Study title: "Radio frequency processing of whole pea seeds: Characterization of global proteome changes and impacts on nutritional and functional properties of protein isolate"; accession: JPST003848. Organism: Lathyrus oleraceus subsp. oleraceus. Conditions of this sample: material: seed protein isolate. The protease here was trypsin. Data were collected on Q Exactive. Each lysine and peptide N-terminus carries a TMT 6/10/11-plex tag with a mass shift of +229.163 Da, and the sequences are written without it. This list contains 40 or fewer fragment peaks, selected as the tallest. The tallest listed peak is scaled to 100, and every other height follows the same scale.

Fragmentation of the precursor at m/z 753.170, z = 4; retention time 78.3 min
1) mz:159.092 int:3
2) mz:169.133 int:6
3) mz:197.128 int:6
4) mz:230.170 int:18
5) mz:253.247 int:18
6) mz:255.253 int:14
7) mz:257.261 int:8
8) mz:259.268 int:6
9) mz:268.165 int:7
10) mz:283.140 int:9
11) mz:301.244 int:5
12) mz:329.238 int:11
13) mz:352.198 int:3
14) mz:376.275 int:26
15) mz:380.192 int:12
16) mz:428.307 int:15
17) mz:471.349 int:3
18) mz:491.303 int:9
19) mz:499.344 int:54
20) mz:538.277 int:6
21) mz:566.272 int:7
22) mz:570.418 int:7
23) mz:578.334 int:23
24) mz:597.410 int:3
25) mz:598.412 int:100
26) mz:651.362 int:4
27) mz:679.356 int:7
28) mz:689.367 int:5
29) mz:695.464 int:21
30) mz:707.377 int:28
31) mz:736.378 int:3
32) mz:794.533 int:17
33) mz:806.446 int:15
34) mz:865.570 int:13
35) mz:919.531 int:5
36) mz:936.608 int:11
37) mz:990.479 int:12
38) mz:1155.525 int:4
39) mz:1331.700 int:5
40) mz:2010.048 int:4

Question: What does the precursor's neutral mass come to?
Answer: That works out to 3008.651 Da: (m/z − 1.00728) × 4.

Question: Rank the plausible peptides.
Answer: {"VVAVPVAAPPGQWIGAGGSM(ox)IVESDK": "firm"}

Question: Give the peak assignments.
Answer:
| m/z | ion |
|---|---|
| 598.412 | b4 |
| 499.344 | b3 |
| 707.377 | y4 |
| 376.275 | y1 |
| 578.334 | y3 |
| 695.464 | b5 |
| 230.170 | whole tag |
| 794.533 | b6 |
| 428.307 | b2 |
| 806.446 | y5 |
| 865.570 | b7 |
| 380.192 | PPGQ internal |
| 329.238 | b1 |
| 936.608 | b8 |
| 283.140 | PGQ internal |
| 491.303 | y2 |
| 566.272 | PPGQW internal |
| 268.165 | AVP internal |
| 679.356 | PPGQWI internal |
| 570.418 | a4 |
| 169.133 | VP-CO internal |
| 197.128 | VP internal |
| 689.367 | y4-H2O |
| 919.531 | y6 |
| 301.244 | a1 |
| 1331.700 | y12-CH4SO |
| 2010.048 | y18-CH4SO |
| 471.349 | a3 |
| 159.092 | W immonium |